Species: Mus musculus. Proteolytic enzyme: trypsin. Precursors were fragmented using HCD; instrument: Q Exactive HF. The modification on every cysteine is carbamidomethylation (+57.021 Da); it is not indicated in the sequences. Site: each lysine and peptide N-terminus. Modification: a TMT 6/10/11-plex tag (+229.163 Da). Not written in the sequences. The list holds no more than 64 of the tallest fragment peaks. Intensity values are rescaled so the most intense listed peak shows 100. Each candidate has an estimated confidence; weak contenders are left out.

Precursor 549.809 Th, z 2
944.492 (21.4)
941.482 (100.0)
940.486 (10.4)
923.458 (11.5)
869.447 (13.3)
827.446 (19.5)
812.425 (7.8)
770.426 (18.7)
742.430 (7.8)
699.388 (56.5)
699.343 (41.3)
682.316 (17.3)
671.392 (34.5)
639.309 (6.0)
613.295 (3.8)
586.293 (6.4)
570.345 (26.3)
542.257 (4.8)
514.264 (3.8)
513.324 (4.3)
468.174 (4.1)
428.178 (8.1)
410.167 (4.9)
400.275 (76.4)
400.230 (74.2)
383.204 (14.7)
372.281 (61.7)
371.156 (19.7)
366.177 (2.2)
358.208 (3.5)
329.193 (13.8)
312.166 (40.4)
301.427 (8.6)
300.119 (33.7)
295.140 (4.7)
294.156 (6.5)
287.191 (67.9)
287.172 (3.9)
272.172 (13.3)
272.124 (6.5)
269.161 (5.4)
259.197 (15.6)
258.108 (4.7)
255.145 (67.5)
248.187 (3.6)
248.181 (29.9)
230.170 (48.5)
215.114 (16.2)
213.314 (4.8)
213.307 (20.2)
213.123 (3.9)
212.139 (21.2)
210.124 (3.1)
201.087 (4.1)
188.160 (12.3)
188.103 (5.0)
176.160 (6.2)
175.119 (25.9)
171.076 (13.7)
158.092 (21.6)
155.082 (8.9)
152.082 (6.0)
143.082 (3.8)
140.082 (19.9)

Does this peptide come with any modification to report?
Modifications to report: none.

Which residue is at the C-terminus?
The residue is arginine (R).

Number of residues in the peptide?
The peptide is 9 residues long.

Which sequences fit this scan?
GLPGESGPR
Confidence: 98%
Next best: none found

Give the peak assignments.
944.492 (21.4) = unknown
941.482 (100.0) = unknown
940.486 (10.4) = unknown
923.458 (11.5) = unknown
869.447 (13.3) = unknown
827.446 (19.5) = b7
812.425 (7.8) = y8
770.426 (18.7) = b6
742.430 (7.8) = a6
699.388 (56.5) = unknown
699.343 (41.3) = y7
682.316 (17.3) = y7-NH3
671.392 (34.5) = unknown
639.309 (6.0) = unknown
613.295 (3.8) = unknown
586.293 (6.4) = unknown
570.345 (26.3) = unknown
542.257 (4.8) = unknown
514.264 (3.8) = unknown
513.324 (4.3) = unknown
468.174 (4.1) = unknown
428.178 (8.1) = internal PGESG
410.167 (4.9) = unknown
400.275 (76.4) = b2
400.230 (74.2) = unknown
383.204 (14.7) = unknown
372.281 (61.7) = a2
371.156 (19.7) = internal PGES
366.177 (2.2) = unknown
358.208 (3.5) = unknown
329.193 (13.8) = y3
312.166 (40.4) = y3-NH3
301.427 (8.6) = unknown
300.119 (33.7) = unknown
295.140 (4.7) = unknown
294.156 (6.5) = unknown
287.191 (67.9) = b1
287.172 (3.9) = unknown
272.172 (13.3) = y2
272.124 (6.5) = unknown
269.161 (5.4) = unknown
259.197 (15.6) = a1
258.108 (4.7) = unknown
255.145 (67.5) = y2-NH3
248.187 (3.6) = unknown
248.181 (29.9) = unknown
230.170 (48.5) = cleaved tag
215.114 (16.2) = unknown
213.314 (4.8) = unknown
213.307 (20.2) = unknown
213.123 (3.9) = unknown
212.139 (21.2) = unknown
210.124 (3.1) = unknown
201.087 (4.1) = unknown
188.160 (12.3) = unknown
188.103 (5.0) = unknown
176.160 (6.2) = unknown
175.119 (25.9) = y1
171.076 (13.7) = unknown
158.092 (21.6) = y1-NH3
155.082 (8.9) = internal PG
152.082 (6.0) = unknown
143.082 (3.8) = unknown
140.082 (19.9) = unknown

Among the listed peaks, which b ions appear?
b1, b2, b6 and b7.

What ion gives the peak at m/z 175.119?
The m/z 175.119 peak is y1, meaning the last residue (R), charge 1+.